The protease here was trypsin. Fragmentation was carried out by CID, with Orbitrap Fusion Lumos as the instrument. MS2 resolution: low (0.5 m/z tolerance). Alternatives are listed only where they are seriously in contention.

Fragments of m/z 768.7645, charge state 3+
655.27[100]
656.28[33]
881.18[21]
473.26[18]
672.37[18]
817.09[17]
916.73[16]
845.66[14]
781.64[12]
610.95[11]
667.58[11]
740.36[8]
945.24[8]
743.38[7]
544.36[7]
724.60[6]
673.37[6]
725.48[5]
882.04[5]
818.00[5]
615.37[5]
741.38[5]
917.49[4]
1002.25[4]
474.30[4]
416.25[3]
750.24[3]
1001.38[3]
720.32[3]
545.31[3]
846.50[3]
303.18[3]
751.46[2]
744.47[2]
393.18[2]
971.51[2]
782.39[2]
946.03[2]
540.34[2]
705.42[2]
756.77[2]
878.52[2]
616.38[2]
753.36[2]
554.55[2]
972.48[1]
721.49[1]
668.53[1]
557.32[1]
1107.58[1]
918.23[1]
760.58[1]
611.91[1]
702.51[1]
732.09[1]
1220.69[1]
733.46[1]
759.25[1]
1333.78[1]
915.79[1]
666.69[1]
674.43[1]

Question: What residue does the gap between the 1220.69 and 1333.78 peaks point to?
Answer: The observed gap, 113.09, agrees with the residue mass of leucine or isoleucine (L/I), 113.08.

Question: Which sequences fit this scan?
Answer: [TMT6plex]-VDYLGTTQLIDLAGAAGIQR
Match probability: 99%

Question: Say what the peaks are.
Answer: 303.18 y(2), 473.26 y(4), 474.30 y(4) iso1, 544.36 y(5), 545.31 y(5) iso1, 610.95 b(9)++, 615.37 y(6), 616.38 y(6) iso1, 655.27 y(7)-NH3 or y(13)-NH3++, 667.58 b(10)++, 672.37 y(7), 673.37 y(7) iso1, 720.32 b(4), 721.49 b(4) iso1, 743.38 y(8), 744.47 y(8) iso1, 781.64 b(12)++, 817.09 b(13)++, 845.66 b(14)++, 878.52 b(6), 881.18 b(15)++, 916.73 b(16)++, 945.24 b(17)++, 971.51 y(10), 972.48 y(10) iso1, 1107.58 b(8), 1220.69 b(9), 1333.78 b(10)

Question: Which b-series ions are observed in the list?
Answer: b4, b6, b8, b9, b10, b12, b13, b14, b15, b16 and b17.

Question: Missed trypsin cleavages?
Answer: No site was missed.

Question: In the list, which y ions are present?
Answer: y2, y4, y5, y6, y7, y8 and y10.